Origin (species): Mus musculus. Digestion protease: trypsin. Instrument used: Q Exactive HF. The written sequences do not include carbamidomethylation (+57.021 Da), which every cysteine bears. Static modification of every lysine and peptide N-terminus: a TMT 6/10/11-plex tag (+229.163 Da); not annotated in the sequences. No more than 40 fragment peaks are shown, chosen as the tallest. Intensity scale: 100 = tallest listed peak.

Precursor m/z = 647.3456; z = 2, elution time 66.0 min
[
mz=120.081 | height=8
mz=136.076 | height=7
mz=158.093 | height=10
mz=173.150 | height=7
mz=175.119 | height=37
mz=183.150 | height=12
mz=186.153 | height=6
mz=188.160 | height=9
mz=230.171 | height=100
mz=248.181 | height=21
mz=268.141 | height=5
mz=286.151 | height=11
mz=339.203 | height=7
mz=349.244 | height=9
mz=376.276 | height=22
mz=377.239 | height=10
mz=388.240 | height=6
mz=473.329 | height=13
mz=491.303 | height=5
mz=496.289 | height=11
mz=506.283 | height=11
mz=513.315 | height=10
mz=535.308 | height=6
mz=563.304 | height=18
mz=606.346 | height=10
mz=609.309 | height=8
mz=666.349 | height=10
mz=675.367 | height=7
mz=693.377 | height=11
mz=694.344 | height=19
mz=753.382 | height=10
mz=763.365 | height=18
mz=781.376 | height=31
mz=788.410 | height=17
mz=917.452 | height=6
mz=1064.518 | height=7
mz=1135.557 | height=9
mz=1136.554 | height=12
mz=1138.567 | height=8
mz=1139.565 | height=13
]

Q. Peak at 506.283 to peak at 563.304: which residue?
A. Peak-to-peak difference 57.021; matches glycine (G), residue mass 57.021.

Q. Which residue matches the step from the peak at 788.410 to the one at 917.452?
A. The interval measures 129.042 and matches glutamate (E), residue mass 129.043.

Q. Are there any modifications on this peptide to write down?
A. No.

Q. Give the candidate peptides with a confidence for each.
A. FEGMSPLQR
How sure: confident

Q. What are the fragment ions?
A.
175.119  y1
513.315  y4
788.410  y7
917.452  y8
377.239  b1
506.283  b2
563.304  b3
694.344  b4
781.376  b5
158.093  y1-NH3
286.151  y2-NH3
496.289  y4-NH3
763.365  b5-H2O
349.244  a1
535.308  a3
666.349  a4
753.382  a5
339.203  PLQ internal
120.081  immonium F
230.171  intact tag

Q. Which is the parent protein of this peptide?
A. BolA-like protein 1 (Bola1, Q9D8S9), residues 77 to 85.